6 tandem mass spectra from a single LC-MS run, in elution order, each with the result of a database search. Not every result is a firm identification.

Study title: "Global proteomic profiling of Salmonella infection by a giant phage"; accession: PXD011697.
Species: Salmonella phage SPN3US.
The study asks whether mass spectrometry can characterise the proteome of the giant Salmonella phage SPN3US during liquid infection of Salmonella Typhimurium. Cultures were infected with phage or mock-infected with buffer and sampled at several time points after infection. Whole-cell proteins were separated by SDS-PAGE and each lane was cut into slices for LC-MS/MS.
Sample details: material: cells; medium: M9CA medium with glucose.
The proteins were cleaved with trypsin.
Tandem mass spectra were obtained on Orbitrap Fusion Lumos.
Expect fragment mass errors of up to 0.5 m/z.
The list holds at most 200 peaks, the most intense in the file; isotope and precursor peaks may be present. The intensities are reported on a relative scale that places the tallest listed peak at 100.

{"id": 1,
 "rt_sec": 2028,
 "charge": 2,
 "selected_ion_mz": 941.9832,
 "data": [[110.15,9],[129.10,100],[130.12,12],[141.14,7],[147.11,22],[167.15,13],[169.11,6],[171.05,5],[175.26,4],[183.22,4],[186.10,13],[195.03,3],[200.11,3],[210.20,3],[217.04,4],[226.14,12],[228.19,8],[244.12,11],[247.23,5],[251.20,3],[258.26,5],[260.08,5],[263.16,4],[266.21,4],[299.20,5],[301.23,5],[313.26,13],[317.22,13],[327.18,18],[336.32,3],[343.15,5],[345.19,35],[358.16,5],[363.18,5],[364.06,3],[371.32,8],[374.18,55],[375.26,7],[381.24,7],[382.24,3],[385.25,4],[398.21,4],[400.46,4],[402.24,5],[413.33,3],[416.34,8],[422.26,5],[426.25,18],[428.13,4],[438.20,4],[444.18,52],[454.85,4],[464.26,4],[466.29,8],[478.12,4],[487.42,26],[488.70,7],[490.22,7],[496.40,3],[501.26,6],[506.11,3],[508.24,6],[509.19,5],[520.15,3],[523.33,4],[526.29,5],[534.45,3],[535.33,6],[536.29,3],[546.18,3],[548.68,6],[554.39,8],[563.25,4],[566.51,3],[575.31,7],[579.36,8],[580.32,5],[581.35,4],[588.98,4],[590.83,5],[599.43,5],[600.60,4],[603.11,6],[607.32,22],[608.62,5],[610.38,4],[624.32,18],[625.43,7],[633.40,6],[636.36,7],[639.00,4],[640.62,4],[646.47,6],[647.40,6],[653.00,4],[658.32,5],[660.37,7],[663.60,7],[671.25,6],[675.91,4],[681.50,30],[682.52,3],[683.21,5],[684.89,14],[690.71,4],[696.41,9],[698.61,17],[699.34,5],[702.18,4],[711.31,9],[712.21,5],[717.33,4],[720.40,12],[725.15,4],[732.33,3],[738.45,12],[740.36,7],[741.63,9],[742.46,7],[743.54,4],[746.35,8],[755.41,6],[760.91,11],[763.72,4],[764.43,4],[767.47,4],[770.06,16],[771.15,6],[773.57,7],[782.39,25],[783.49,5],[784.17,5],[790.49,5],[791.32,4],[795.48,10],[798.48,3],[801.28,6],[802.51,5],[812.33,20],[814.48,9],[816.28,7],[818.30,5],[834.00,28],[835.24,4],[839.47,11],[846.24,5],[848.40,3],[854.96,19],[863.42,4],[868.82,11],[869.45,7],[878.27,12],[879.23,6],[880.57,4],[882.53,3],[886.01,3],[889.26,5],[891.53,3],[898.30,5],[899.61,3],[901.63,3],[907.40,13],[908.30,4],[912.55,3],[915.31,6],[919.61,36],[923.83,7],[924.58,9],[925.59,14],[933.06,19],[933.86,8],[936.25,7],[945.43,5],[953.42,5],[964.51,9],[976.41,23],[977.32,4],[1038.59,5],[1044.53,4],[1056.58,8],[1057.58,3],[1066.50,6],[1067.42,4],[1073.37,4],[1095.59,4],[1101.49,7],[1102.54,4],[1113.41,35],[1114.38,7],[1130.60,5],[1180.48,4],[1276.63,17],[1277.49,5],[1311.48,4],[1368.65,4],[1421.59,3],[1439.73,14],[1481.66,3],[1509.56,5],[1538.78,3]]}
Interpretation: TDKVYYHH(cam)TGHIGGIK
How sure: low, 60%
Alternatives: TDKVYYH(cam)HTGHIGGIK [very low, 10%]; TDKVYYHHTGH(cam)IGGIK [very low, 5%]; something unlisted [very low, 25%]
The doubt is over which residue is modified.
Fragment matches under the best match:
immonium H 110.15
y1-H2O 129.10
y1 147.11
b2 217.04
y2 260.08
y3 or a3 317.22
b3-H2O 327.18
b3 345.19
y4 374.18
y4 13C 375.26
a4 416.34
b4-H2O 426.25
b4 444.18
y5 487.42
a5 579.36
b5 607.32
y6 624.32
y6 13C 625.43
y7 681.50
y7 13C 682.52
y12^2 720.40
y8-H2O 764.43
y13^2 or b6 770.06
y8 782.39
y8 13C 783.49
b14^2 812.33
y14^2 834.00
b7 907.40
b7 13C 908.30
prec-H2O^2 933.06
y9 976.41
y9 13C 977.32
y10-H2O 1095.59
b8 1101.49
b8 13C 1102.54
y10 1113.41
y10 13C 1114.38
y11 1276.63
y11 13C 1277.49
y12 1439.73

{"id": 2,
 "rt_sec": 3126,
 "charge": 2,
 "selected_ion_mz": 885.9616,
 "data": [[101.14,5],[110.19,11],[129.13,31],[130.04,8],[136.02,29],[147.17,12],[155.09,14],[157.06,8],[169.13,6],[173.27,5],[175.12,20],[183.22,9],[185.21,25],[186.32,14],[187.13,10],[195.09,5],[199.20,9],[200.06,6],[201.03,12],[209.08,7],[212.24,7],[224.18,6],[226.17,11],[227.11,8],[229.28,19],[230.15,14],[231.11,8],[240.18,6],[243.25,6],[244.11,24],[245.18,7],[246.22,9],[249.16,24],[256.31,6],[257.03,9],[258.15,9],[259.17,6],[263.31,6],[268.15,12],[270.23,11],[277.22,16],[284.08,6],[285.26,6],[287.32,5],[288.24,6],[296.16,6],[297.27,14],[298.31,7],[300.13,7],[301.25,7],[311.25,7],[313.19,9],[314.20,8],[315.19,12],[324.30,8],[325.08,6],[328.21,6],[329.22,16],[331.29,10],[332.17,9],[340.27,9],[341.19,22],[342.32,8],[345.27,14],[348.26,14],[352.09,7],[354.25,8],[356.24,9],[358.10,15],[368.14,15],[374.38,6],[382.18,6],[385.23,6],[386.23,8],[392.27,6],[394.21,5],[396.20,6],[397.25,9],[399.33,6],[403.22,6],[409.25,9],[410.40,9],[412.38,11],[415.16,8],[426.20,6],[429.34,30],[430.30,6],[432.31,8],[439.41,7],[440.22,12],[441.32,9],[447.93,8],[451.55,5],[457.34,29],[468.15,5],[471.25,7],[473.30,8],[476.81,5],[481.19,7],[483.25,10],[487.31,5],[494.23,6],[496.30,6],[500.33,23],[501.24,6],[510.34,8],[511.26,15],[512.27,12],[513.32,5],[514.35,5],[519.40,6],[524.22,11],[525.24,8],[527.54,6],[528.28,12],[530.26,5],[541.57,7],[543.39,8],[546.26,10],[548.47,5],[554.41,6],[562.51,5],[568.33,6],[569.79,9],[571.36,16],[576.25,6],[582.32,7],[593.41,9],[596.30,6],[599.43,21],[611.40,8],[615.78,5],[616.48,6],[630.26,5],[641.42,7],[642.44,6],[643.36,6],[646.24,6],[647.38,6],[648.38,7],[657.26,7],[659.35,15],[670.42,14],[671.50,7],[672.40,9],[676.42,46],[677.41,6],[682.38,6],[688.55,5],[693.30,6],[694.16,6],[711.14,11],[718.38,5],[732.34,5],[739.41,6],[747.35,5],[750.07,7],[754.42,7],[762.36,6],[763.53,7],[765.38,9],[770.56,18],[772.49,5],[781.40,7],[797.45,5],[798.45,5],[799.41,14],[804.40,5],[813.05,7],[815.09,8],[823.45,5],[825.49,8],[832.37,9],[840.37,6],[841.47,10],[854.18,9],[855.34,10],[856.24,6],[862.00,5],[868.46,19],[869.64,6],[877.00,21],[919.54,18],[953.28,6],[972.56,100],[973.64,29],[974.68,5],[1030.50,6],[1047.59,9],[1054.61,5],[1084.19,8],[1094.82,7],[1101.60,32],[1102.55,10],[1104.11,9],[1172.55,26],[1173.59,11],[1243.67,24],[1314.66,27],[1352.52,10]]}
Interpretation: KDNVAAAQ(deam)PAQPGLFSR
How sure: fairly high, 95%
PTMs: deamidation on Q8
Fragment matches:
a1 101.14
y1 175.12
b2-H2O 226.17
b2 244.11
b3-H2O 340.27
b3-NH3 341.19
b3 358.10
y3-NH3 392.27
y3 409.25
a4 or y8-H2O^2 429.34
b4-NH3 440.22
b4 457.34
a5 500.33
b5-H2O 510.34
b5-NH3 511.26
b5 528.28
a6 571.36
b6-NH3 582.32
b6 599.43
y6-NH3 659.35
b7 670.42
b7 13C 671.50
y6 676.42
y6 13C 677.41
b8-H2O 781.40
b8 799.41
y7 804.40
prec-H2O^2 877.00
y9 972.56
y9 13C 973.64
y10 1101.60
y10 13C 1102.55
y11 1172.55
y11 13C 1173.59
y12 1243.67
y13 1314.66

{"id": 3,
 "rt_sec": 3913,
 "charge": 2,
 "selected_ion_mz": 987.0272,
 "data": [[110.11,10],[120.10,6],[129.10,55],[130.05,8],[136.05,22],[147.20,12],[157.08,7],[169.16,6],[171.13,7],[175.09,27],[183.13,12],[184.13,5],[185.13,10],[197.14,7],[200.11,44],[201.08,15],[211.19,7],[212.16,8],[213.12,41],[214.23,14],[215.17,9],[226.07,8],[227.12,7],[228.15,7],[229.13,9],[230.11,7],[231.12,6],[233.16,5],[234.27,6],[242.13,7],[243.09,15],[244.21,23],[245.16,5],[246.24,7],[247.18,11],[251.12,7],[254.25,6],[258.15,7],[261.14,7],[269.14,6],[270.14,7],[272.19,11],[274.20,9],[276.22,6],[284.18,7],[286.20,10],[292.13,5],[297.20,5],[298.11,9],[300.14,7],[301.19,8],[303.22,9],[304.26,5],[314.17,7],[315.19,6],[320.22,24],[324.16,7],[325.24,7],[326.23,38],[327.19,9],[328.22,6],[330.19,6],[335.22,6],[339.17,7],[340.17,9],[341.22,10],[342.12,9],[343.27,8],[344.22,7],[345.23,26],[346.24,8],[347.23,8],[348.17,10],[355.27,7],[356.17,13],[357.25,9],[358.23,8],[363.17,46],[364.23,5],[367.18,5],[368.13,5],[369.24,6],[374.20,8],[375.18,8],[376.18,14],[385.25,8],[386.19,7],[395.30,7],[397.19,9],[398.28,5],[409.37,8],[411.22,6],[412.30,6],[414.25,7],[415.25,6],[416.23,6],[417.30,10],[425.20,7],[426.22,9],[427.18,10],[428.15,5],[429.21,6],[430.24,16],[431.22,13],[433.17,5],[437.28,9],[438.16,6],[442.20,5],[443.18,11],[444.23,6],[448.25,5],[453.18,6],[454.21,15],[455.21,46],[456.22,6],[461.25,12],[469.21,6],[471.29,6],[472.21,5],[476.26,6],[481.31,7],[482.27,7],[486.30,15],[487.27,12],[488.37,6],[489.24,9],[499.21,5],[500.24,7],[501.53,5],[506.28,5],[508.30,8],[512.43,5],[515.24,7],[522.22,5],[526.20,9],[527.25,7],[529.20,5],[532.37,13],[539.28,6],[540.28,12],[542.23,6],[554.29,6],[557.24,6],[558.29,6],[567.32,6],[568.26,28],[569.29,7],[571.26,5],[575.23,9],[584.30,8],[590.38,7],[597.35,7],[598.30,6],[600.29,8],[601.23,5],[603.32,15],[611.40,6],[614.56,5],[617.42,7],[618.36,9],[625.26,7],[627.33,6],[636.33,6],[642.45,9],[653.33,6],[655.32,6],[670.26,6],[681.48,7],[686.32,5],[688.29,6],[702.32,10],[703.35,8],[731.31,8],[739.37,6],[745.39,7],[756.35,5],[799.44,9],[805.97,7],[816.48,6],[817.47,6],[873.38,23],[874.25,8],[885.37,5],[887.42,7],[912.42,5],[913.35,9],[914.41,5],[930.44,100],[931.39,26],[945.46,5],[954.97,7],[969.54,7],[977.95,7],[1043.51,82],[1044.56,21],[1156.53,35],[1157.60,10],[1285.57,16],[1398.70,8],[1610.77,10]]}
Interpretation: AKYPDLQ(deam)IIGGNVATGAGAR
How sure: high, 98%
PTMs: deamidation on Q7
Fragment matches:
immonium Y 136.05
y1-H2O 157.08
y1 175.09
b2-NH3 183.13
b2 200.11
y2-NH3 229.13
y2 246.24
y3 303.22
a3 335.22
b3-H2O 345.23
y4-H2O 356.17
b3 363.17
b3 13C 364.23
y4 374.20
y5 431.22
y10^2 437.28
b4-H2O 442.20
b4-NH3 443.18
y6-NH3 515.24
y6 532.37
b5-H2O 557.24
b5-NH3 558.29
b5 575.23
y7 603.32
b6-H2O 670.26
b6 688.29
y8 702.32
b7-H2O or y9-NH3 799.44
y9 816.48
y10 873.38
y10 13C 874.25
b8-NH3 or y11-NH3 913.35
y11 or b8 930.44
y12 or b9 1043.51
y13 1156.53
y14 1285.57
y15 1398.70
y17 1610.77

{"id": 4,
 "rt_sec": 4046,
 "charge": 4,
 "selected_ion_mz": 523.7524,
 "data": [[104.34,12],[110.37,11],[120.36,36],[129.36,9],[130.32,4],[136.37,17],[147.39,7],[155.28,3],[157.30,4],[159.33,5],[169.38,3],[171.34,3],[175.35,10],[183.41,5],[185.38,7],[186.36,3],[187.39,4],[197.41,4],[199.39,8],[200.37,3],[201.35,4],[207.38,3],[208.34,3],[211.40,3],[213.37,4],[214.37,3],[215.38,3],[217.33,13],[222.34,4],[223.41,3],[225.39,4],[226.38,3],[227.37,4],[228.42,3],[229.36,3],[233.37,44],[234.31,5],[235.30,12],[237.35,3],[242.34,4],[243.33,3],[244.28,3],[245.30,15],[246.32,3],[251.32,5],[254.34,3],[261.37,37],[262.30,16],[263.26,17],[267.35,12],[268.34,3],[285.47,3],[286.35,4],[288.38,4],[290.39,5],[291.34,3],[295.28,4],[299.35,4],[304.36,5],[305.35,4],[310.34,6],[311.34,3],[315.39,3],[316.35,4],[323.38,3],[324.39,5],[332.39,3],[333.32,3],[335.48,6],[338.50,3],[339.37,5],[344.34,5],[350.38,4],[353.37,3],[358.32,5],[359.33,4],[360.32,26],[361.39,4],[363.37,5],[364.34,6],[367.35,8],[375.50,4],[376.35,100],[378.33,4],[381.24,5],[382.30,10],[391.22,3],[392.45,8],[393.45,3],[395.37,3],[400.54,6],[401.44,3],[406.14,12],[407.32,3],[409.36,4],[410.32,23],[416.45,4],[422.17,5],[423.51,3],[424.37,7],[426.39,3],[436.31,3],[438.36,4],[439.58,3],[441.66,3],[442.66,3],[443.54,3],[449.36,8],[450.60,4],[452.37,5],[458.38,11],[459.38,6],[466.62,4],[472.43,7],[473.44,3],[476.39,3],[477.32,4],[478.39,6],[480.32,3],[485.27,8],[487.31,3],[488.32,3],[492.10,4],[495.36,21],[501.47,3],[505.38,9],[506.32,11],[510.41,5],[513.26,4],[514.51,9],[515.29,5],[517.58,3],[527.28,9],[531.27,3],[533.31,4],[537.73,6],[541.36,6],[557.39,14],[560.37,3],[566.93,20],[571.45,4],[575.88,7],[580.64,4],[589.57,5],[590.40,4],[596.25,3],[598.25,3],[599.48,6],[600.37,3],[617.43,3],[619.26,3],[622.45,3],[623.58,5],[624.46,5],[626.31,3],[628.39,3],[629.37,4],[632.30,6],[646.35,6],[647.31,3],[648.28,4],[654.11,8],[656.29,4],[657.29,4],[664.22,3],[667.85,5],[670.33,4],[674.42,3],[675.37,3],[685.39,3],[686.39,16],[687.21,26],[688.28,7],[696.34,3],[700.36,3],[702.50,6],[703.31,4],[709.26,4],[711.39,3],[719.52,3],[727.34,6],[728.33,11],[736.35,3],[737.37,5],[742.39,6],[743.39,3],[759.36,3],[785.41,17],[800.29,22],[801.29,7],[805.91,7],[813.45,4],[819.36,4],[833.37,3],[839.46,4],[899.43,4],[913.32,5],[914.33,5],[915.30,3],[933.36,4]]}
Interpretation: MYSVHGIKDFIIC(cam)C(cam)GYK at M+1
How sure: high, 99%
PTMs: carbamidomethylation on C13 and carbamidomethylation on C14
Fragment matches:
immonium F 120.36
b3 382.30
y4 527.28
y16^3 654.11
y5 687.21
y5 13C 688.28
y6 800.29
y6 13C 801.29

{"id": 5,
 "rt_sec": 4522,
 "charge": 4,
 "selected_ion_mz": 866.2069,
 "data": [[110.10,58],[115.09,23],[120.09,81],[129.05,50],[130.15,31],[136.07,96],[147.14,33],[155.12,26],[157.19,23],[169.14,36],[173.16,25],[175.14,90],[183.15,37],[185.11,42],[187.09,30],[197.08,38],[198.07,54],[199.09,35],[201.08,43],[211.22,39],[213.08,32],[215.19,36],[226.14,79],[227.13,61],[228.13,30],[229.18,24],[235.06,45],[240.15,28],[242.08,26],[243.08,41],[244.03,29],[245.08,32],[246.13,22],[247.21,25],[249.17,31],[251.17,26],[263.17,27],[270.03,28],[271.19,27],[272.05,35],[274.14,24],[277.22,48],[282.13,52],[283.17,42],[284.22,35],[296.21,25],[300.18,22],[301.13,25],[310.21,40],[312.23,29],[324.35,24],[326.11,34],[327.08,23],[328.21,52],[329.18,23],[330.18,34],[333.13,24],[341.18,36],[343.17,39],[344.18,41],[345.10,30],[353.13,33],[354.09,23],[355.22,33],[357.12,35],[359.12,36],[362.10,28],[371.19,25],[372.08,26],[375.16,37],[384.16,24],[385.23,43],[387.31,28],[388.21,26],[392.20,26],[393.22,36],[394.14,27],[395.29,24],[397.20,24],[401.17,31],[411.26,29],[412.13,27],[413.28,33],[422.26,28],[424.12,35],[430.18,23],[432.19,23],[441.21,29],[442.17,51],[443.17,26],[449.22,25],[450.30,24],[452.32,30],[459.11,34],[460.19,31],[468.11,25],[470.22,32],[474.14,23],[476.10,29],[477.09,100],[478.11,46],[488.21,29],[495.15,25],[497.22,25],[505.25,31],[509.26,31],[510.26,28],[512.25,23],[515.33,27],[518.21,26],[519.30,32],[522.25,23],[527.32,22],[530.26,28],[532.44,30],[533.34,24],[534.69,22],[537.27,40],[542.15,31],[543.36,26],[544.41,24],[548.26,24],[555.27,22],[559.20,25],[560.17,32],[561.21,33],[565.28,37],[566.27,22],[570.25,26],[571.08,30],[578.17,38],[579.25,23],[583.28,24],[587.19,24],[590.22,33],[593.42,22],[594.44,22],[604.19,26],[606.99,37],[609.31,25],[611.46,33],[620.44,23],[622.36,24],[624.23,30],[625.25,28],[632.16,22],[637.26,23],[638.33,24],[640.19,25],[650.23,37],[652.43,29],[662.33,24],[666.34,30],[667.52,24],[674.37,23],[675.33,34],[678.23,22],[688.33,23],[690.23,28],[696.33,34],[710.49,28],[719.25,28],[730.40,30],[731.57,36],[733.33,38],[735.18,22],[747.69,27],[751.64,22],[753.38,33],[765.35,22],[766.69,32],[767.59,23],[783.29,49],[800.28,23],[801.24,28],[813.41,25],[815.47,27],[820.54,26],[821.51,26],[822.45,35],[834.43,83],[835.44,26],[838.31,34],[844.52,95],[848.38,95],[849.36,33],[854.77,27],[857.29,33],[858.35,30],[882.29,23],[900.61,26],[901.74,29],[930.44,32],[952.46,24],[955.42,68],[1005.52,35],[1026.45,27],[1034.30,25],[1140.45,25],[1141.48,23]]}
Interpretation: MPVITTASVPQGPN(deam)GPLIPEIHANAPHAQYIAR
How sure: low, 40%
Alternatives: MPVITTASVPQGPNGPLIPEIHAN(deam)APHAQYIAR [very low, 35%]; MPVITTASVPQ(deam)GPNGPLIPEIHANAPHAQYIAR [very low, 5%]; something unlisted [very low, 20%]
The doubt is over which residue is modified.
Fragment matches under the best match:
immonium H 110.10
immonium Y 136.07
y1 175.14
a2 201.08
a3 300.18
b3 328.21
y3 359.12
b4 441.21
y4 522.25
y5 650.23
b9 900.61
y8 955.42
y9 1026.45

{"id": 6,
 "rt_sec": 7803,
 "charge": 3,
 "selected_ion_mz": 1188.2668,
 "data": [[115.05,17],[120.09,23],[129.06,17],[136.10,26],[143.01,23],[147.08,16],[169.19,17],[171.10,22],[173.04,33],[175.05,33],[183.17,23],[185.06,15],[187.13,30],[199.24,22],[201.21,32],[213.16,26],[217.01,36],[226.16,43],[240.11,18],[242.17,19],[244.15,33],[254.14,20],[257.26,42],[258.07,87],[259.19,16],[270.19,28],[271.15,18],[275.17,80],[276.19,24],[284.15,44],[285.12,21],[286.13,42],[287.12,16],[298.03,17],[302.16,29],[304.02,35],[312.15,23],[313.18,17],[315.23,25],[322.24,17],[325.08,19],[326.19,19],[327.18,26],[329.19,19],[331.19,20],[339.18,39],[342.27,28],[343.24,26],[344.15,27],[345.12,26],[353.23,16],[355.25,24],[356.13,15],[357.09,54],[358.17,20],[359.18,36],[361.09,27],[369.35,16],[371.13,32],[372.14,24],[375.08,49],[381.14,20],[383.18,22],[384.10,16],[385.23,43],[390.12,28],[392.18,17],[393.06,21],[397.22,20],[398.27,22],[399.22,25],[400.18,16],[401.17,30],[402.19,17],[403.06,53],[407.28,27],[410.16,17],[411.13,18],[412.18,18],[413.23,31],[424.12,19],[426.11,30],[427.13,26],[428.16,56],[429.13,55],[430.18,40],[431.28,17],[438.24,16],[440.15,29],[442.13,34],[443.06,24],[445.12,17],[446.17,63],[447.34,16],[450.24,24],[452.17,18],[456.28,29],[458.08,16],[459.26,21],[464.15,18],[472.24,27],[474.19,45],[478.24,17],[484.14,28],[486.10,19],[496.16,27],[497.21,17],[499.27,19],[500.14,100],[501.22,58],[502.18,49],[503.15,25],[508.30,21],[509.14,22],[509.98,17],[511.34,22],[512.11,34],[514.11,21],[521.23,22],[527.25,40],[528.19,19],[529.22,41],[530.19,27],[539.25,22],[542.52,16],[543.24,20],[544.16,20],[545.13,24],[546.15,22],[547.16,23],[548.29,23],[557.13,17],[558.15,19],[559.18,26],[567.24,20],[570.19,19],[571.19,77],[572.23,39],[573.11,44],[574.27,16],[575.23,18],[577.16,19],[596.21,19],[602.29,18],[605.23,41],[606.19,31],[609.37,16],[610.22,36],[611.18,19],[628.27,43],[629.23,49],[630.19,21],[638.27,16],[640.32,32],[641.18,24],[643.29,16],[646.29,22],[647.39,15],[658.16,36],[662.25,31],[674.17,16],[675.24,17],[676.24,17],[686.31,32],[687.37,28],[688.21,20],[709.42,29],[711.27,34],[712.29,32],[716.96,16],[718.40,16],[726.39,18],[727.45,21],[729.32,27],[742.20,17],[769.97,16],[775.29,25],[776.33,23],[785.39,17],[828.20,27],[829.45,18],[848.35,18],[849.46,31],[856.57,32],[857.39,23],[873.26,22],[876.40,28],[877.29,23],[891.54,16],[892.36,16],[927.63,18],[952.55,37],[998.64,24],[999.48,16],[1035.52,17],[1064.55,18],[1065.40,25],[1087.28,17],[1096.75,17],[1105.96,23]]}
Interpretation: SLAENGERLSALESSLQEQQTAFAELQQQLSR at M+1
How sure: low, 40%
Alternatives: something unlisted [low, 60%]
Fragment matches:
immonium F 120.09
a2 173.04
y1 175.05
b2 201.21
a3 244.15
y3 375.08
b4 401.17
b10^2 529.22
y19^2 1096.75